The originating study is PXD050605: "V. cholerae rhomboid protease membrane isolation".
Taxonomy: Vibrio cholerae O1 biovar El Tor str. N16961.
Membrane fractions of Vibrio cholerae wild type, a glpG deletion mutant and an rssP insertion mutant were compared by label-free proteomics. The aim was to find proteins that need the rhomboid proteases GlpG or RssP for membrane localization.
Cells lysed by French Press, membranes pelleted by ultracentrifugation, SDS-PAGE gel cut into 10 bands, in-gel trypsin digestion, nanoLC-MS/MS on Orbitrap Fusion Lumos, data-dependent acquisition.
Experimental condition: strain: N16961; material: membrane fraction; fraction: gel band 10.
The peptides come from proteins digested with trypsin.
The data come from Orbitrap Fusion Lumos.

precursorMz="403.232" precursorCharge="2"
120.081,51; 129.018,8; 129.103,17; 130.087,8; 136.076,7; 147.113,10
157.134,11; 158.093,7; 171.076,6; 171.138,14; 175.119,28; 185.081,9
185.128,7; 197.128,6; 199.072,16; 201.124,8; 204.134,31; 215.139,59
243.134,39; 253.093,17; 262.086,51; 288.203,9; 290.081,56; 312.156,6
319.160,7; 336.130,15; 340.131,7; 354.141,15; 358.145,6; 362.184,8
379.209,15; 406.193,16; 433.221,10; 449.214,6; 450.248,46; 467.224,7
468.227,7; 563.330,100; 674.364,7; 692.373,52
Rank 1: IEIAGFR
Probability correct: 99%
Modified residues: none
Molecular formula: C37H60N10O10
Theoretical neutral mass: 804.4494 Da
Matched intensity: 54%
Bonds covered: 5 of 6
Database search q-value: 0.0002
Protein: OLD protein-like TOPRIM domain-containing protein (VC_A0544, Q9KM45)
Position in protein: 17-23
Species: Vibrio cholerae
Neutral mass: 804.449 Da
Ion assignments: 175.119: y1+, 379.209: y3+, 450.248: y4+, 563.330: y5+, 692.373: y6+, 243.134: b2+, 158.093: y1-NH3+, 362.184: y3-NH3+, 433.221: y4-NH3+, 674.364: y6-H2O+, 215.139: a2+, 157.134: internal IA-CO, 185.128: internal IA, 120.081: Imm-F
Another precursor seems to contribute: DHTLFALSDGK, 3+, precursor 401.87. Ions: 147.113: y1+, 204.134: y2+, 253.093: b2+, 319.160: y3+, 354.141: b3+, 406.193: y4+, 467.224: b4+